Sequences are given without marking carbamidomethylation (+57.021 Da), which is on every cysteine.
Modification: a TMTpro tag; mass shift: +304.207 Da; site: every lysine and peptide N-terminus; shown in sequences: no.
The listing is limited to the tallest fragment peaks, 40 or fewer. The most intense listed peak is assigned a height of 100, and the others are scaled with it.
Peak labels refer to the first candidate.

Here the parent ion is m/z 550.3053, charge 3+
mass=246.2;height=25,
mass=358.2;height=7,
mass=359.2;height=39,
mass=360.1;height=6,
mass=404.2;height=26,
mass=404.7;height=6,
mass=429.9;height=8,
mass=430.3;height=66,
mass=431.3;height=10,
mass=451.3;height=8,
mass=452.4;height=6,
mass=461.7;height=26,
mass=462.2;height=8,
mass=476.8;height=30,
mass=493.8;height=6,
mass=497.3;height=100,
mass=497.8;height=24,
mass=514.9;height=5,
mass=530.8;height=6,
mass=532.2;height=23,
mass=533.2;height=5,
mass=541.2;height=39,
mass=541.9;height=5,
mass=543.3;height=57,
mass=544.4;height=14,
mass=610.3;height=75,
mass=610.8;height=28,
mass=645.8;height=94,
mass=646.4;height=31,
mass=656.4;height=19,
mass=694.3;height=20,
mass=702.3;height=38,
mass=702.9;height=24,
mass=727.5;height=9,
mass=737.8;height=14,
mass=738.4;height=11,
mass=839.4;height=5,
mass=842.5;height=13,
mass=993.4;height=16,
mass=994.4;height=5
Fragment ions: 246.2 = y2 +AR, 359.2 = y3 +L, 430.3 = y4 +A, 543.3 = y5 +L, 656.4 = y6 +L, 727.5 = y7 +A, 842.5 = y8 +D, 694.3 = b4, 404.2 = b5++ +L, 461.7 = b6++ +D, 993.4 = b7 +A, 497.3 = b7++, 610.3 = b9++ +LL, 645.8 = b10++ +A, 702.3 = b11++ +L, 737.8 = b12++ +A, 360.1 = y3 isotope, 431.3 = y4 isotope, 544.4 = y5 isotope, 994.4 = b7 isotope
Peptide call: GGCDLDALLALAR [confident]
Mods: only the fixed ones; Error: +0.1 ppm; Intensity explained: 70%; Backbone bonds with an ion: 9 of 12; Species: Streptomyces formicae; Observed mass: 1647.894 Da; Stretches of unproven order: G1-D4

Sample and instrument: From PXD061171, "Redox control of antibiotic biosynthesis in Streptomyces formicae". Origin (species): Streptomyces formicae. Conditions of this sample: material: whole-cell biomass; medium: SFM agar; time: 5 days growth. Enzyme: trypsin. The fragmentation method was CID, and the measurements were made on Orbitrap Eclipse. Fragment tolerance: 0.5 m/z.